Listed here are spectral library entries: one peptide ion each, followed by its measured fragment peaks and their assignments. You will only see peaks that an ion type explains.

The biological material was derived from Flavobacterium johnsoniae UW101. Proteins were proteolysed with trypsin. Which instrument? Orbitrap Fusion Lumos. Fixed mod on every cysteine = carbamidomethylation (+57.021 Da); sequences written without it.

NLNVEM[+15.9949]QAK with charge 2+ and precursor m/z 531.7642
104.052[49] [immonium M] 129.102[44] [y1-H2O]
147.112[56] [y1] 186.123[54] [NV-CO internal]
200.139[999] [a2] 211.107[70] [b2-NH3]
214.118[36] [NV internal] 218.149[68] [y2]
228.134[316] [b2] 325.150[49] [b3-NH3]
342.177[93] [b3] 346.208[46] [y3]
429.244[68] [y4-CH4SO] 493.243[138] [y4]
558.287[108] [y5-CH4SO] 604.274[54] [y5-H2O]
622.284[279] [y5] 657.354[125] [y6-CH4SO]
721.352[226] [y6] 771.397[390] [y7-CH4SO]
818.368[110] [y7-NH3] 835.395[521] [y7]
Reliability: secure

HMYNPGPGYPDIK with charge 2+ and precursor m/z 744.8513
129.102[684] [y1-H2O] 130.086[197] [y1-NH3]
136.075[178] [immonium Y] 147.112[599] [y1]
241.112[250] [a2] 242.186[172] [y2-H2O]
260.197[471] [y2] 269.107[999] [b2]
342.132[185] [b6-NH3^2+] 414.159[341] [b3-H2O]
472.277[631] [y4] 546.213[293] [b4]
789.417[229] [y7] 846.444[183] [y8]
943.490[721] [y9] 1220.597[198] [y11]
1229.499[257] [b11]
Reliability: secure

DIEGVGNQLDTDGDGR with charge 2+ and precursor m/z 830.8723
157.097[42] [GV internal] 175.119[38] [y1]
201.123[538] [a2] 229.118[257] [b2]
232.140[307] [y2] 243.109[44] [NQ internal]
340.150[45] [b3-H2O] 358.160[77] [b3]
404.188[275] [y4] 415.182[236] [b4]
519.215[62] [y5] 620.263[213] [y6]
735.290[327] [y7] 796.344[39] [b8-NH3]
848.372[277] [y8] 959.406[67] [y9-NH3]
976.433[130] [y9] 1073.448[36] [y10-NH3]
1090.475[150] [y10] 1129.485[58] [y11-H2O]
1130.471[167] [y11-NH3] 1147.495[999] [y11]
1246.564[122] [y12] 1303.583[192] [y13]
1432.627[40] [y14] 1433.638[46] [y14 M+1]
Reliability: secure

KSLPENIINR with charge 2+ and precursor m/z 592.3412
175.118[55] [y1] 198.123[49] [b2-H2O]
199.107[28] [b2-NH3] 216.134[51] [b2]
289.161[17] [y2] 311.208[31] [b3-H2O]
329.218[90] [b3] 341.146[20] [PEN internal]
402.246[31] [y3] 428.237[125] [y7^2+]
454.229[26] [LPEN internal] 484.778[31] [y8^2+]
515.330[23] [y4] 567.311[18] [PENII internal]
583.338[26] [prec-H2O^2+] 583.831[36] [prec-NH3^2+]
629.372[91] [y5] 758.413[76] [y6]
838.442[36] [y7-NH3] 855.466[999] [y7]
968.550[161] [y8] 1037.566[26] [y9-H2O]
1055.581[368] [y9]
Reliability: secure

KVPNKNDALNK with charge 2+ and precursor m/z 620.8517
129.101[864] [y1-H2O] 130.085[29] [y1-NH3]
147.112[59] [y1] 200.174[25] [a2]
210.159[49] [b2-H2O] 212.102[75] [PN internal]
228.169[122] [b2] 243.144[33] [y2-H2O]
244.128[44] [y2-NH3] 261.155[128] [y2]
340.196[40] [PNK internal] 445.275[89] [y4]
458.744[43] [y8^2+] 498.266[39] [y9-H2O^2+]
498.759[126] [y9-NH3^2+] 507.271[807] [y9^2+]
556.805[62] [y10^2+] 560.302[36] [y5]
569.266[60] [PNKND internal] 640.303[57] [PNKNDA internal]
674.344[97] [y6] 796.428[30] [b7]
802.438[122] [y7] 899.458[27] [y8-NH3]
916.481[98] [y8] 980.549[47] [b9]
995.521[49] [y9-H2O] 996.509[161] [y9-NH3]
1013.533[999] [y9] 1094.592[34] [b10]
1112.602[51] [y10]
Reliability: secure

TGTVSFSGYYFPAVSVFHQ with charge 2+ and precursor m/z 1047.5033
159.076[164] [b2] 201.123[231] [TV internal]
242.114[708] [b3-H2O] 260.124[493] [b3]
268.166[191] [PAV internal] 284.135[953] [y2]
341.183[220] [b4-H2O] 355.199[159] [PAVS internal]
431.204[474] [y3] 601.335[213] [PAVSVF internal]
617.304[636] [y5] 884.464[999] [y8]
1031.534[486] [y9] 1194.600[201] [y10]
1414.689[214] [y12] 1501.710[251] [y13]
1502.710[260] [y13 M+1] 1735.813[139] [y15]
Reliability: secure